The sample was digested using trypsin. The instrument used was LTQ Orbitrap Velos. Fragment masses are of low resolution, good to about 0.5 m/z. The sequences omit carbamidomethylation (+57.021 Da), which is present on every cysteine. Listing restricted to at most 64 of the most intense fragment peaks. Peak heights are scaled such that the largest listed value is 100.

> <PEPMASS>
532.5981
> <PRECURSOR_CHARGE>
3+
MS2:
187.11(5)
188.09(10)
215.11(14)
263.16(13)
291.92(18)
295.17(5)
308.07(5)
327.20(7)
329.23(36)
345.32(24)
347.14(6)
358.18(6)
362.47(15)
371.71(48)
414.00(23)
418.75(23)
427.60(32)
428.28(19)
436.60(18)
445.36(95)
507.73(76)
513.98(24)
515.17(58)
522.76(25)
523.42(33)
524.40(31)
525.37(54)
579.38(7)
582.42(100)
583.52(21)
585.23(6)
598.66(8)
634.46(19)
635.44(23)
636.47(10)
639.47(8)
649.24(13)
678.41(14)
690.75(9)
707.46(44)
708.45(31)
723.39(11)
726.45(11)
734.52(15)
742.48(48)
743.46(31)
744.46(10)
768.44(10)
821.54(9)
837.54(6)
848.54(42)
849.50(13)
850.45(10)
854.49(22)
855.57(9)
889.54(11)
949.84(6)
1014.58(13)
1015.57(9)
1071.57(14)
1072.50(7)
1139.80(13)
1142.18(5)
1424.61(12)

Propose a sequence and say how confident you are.
KYGWTAFCGPVGPR
Confidence in the match: 99%
Other contenders: n/a

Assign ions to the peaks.
329.23 is y3+ +GPR; 428.28 is y4+ +V; 525.37 is y5+ +P; 263.16 is y5++; 582.42 is y6+ +G; 291.92 is y6++; 742.48 is y7+ +C; 371.71 is y7++; 889.54 is y8+ +F; 445.36 is y8++; 734.52 is y13++; 707.46 is b6+; 854.49 is b7+ +F; 427.60 is b7++; 1014.58 is b8+ +C; 507.73 is b8++; 1071.57 is b9+ +G; 585.23 is b10++ +P; 634.46 is b11++ +V; 837.54 is b7-NH3+; 418.75 is b7-H2O++; 583.52 is y6+ M+1; 855.57 is b7+ M+1; 1015.57 is b8+ M+1; 1072.50 is b9+ M+1

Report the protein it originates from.
Chitinase (POPTR_013G041700, A9PHF7, Populus trichocarpa), residues 117 to 130 (not unique: other genes encoding it, 1).

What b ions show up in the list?
b6, b7, b8, b9, b10 and b11.